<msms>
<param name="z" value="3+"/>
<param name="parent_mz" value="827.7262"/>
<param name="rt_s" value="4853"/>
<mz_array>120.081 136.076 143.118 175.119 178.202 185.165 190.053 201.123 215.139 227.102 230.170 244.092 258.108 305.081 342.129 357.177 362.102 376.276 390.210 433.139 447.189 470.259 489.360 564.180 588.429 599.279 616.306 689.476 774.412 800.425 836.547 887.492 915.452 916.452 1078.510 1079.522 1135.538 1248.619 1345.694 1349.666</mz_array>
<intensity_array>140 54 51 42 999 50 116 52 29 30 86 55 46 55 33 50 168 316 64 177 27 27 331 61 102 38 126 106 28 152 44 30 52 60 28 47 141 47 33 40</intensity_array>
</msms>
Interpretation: [Acetyl]-M[Oxidation]DGAMVAGDLLTLGYDALPEGASR
Chance of being right: 0.99
Monoisotopic mass: 2480.1563 Da | Matched intensity: 38% | Bond coverage: 14 of 23 | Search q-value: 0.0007 | Measured neutral mass: 2480.157 Da
Fragment assignments: Imm-Y at 136.076 | y_1+ at 175.119 | b_1+ at 190.053 | int. DGA at 244.092 | int. EGA at 258.108 | b_2+ at 305.081 | int. AGDL at 357.177 | b_3+ at 362.102 | y_4+ at 390.210 | b_4+ at 433.139 | b_5+ at 564.180 | y_6-NH3+ at 599.279 | y_6+ at 616.306 | y_8+ at 800.425 | y_9+ at 915.452 | y_9+ M+1 at 916.452 | y_10+ at 1078.510 | y_11+ at 1135.538 | y_12+ at 1248.619 | y_13+ at 1349.666

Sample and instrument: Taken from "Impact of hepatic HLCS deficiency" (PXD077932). Sample from Mus musculus. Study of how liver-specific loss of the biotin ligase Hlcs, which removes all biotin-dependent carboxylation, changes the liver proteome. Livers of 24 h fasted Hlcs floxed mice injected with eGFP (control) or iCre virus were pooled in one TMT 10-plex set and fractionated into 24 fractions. Sample conditions: run type: fraction series; material: liver; genotype: Hlcs floxed; time: 24 h fasted; tmt mix: eGFP-injected control and iCre-injected Hlcs liver knockout; fraction: 19. Cleavage enzyme: trypsin. Spectra from Orbitrap Fusion Lumos, fragmentation method HCD.